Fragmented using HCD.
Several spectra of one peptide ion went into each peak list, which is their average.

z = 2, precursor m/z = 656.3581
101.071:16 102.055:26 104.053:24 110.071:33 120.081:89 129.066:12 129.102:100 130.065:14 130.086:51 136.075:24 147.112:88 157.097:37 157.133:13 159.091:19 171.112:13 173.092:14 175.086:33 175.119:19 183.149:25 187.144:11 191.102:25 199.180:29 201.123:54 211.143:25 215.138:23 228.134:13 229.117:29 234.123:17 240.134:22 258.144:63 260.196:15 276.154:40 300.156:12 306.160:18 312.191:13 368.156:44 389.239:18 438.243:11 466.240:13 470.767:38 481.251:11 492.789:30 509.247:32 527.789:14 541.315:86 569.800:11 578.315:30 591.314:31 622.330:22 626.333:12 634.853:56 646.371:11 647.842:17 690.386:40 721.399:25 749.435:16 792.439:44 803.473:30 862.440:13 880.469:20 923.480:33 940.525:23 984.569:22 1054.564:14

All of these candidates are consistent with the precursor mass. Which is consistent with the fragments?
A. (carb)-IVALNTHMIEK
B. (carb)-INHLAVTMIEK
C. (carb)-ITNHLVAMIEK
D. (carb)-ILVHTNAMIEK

Which one? C, (carb)-ITNHLVAMIEK. Matched b and y ions per candidate: 7 for A, 7 for B, 18 for C and 9 for D.

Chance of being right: 0.99
Fragment annotation:
102.06 → immonium E
104.05 → immonium M
110.07 → immonium H
129.10 → a1
130.09 → y1-NH3
147.11 → y1
157.10 → b1
171.11 → int VA
240.13 → b2-H2O
258.14 → b2
276.15 → y2
389.24 → y3
466.24 → int TNHL
470.77 → y8++
481.25 → a4
509.25 → b4
527.79 → y9++
569.80 → y10-NH3++
578.32 → y10++
591.31 → y5
622.33 → b5
647.84 → precursor-NH3++
690.39 → y6
721.40 → b6
792.44 → b7
803.47 → y7
923.48 → b8
940.53 → y8
1054.56 → y9